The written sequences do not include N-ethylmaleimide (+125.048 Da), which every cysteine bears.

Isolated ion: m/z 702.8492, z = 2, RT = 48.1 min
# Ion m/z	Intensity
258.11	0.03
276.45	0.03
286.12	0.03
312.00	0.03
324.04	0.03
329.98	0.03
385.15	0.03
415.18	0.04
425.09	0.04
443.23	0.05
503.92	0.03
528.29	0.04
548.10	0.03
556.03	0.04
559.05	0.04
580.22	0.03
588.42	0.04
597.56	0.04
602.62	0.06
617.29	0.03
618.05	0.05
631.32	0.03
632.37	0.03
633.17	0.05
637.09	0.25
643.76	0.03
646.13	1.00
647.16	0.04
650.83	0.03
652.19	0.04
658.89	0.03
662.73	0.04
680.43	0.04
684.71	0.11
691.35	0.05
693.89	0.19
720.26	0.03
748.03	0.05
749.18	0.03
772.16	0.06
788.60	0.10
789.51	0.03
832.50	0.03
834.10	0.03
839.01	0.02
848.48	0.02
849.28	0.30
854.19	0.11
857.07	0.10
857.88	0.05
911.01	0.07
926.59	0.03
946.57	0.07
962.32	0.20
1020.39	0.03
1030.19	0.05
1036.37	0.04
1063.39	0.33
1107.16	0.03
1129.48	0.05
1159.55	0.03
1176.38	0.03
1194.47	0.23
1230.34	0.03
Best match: IPMTLTDEEVEK - 0.99
Mods: none
Calculated mass: 1403.6854 Da
Precursor mass error: -1.1 ppm
Explained intensity: 57%
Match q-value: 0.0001
Stretches of unproven order: T6-D7, E8-V10, E11-K12
Explained peaks:
258.11	y2-H2O
324.04	b3-H2O
415.18	a4
443.23	b4
528.29	a5
633.17	y5
637.09	y11-H2O(2+)
646.13	y11(2+)
693.89	precursor-H2O(2+)
849.28	y7
962.32	y8
1063.39	y9
1129.48	b10
1176.38	y10-H2O
1194.47	y10

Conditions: Enzymatic digestion was performed using trypsin. Spectra were recorded on Orbitrap Fusion Lumos using CID fragmentation. Fragment tolerance: 0.5 m/z.